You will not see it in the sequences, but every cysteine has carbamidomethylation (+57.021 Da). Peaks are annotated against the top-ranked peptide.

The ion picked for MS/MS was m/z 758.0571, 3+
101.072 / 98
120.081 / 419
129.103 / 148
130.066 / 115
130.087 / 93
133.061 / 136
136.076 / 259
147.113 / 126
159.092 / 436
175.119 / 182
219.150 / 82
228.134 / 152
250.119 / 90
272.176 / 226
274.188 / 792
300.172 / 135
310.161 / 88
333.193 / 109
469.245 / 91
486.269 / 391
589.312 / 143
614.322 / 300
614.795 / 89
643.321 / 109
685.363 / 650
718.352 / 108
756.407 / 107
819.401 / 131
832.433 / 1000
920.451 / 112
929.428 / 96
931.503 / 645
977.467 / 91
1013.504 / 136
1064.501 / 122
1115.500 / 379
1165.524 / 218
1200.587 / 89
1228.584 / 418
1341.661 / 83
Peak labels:
y1 +R: 175.119
y2 +V: 274.188
y4 +PD: 486.269
y5 +Q: 614.322
y6 +A: 685.363
y7 +F: 832.433
y8 +V: 931.503
b2 +WL: 300.172
b9: 1115.500
b10 +L: 1228.584
b10^2: 614.795
b11 +I: 1341.661
y4-NH3: 469.245
a2: 272.176
a10: 1200.587
immonium Q: 101.072
immonium F: 120.081
immonium W: 159.092
Peptide: WLDEQDKEALIVFAQPDVR (almost certain)
Modifications: none | Formula: C103H158N26O32 | Calculated monoisotopic mass: 2271.1535 Da | Error: -1.8 ppm | Matched intensity: 70% | Bond coverage: 10 of 18 | Measured neutral mass: 2271.149 Da | Stretches of unproven order: W1-L2, D3-A9, P16-D17

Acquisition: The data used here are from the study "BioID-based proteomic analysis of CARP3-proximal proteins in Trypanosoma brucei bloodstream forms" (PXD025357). This sample is of Trypanosoma brucei origin. Recorded for this sample: material: cells; time: bloodstream form. The proteins were cleaved with trypsin. Acquisition instrument: Q Exactive. Where isotope peaks gave a fragment's charge, it was converted to its singly charged m/z.